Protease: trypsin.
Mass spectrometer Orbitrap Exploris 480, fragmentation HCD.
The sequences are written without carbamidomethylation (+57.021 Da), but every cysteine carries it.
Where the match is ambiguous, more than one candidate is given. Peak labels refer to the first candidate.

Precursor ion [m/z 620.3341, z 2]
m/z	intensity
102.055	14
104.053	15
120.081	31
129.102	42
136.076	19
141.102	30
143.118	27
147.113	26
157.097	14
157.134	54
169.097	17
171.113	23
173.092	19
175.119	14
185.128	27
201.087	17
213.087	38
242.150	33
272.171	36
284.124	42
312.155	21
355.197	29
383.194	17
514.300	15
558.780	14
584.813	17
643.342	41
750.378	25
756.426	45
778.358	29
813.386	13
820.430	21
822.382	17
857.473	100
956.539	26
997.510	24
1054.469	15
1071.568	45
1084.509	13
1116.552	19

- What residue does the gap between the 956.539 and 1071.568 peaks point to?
  The separation is 115.029, consistent with aspartate (D) at residue mass 115.027.

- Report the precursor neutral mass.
  1238.654 Da, from (m/z − 1.00728) × 2.

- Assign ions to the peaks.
  102.055: immonium E, 141.102: a2, 169.097: b2, 175.119: y1, 213.087: PD internal, 272.171: y2, 284.124: b3, 312.155: PDV internal, 355.197: a4, 383.194: b4, 514.300: y4, 584.813: y10(2+), 643.342: y5, 756.426: y6, 857.473: y7, 956.539: y8, 1071.568: y9

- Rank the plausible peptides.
  - APDVTIEIEPR - confident